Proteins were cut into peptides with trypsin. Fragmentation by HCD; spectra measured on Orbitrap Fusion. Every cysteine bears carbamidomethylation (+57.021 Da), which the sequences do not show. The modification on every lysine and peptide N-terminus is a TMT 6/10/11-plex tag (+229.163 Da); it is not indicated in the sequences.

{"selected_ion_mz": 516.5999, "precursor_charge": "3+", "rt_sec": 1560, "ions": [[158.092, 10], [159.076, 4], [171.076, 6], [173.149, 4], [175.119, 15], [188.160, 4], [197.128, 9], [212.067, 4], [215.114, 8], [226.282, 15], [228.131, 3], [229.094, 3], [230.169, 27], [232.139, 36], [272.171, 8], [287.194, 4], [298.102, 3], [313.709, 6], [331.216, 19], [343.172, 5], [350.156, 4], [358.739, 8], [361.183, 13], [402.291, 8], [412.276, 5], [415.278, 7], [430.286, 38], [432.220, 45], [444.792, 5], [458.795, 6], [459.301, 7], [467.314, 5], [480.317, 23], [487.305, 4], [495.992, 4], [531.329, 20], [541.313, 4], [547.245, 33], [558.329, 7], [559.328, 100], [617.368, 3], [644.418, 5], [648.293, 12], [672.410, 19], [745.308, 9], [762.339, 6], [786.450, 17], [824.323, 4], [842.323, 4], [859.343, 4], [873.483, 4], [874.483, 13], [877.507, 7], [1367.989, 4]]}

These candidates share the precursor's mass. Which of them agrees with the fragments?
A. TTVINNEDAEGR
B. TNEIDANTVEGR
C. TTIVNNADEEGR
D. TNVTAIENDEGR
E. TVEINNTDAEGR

E
Looking at matched b and y ions, we get 8 for A, 4 for B, 5 for C, 4 for D and 12 for E.

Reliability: 99%
Identified fragments: y1-NH3 = 158.09, y1 = 175.12, y2-NH3 = 215.11, int. NN = 229.09, intact tag = 230.17, y2 = 232.14, b1 = 331.22, y3-H2O = 343.17, y3 = 361.18, a2 = 402.29, b2-H2O = 412.28, b2 = 430.29, y4 = 432.22, a3 = 531.33, b3-H2O = 541.31, y5 = 547.25, b3 = 559.33, a4 = 644.42, y6 = 648.29, b4 = 672.41, y7-NH3 = 745.31, y7 = 762.34, b5 = 786.45, y8-NH3 = 859.34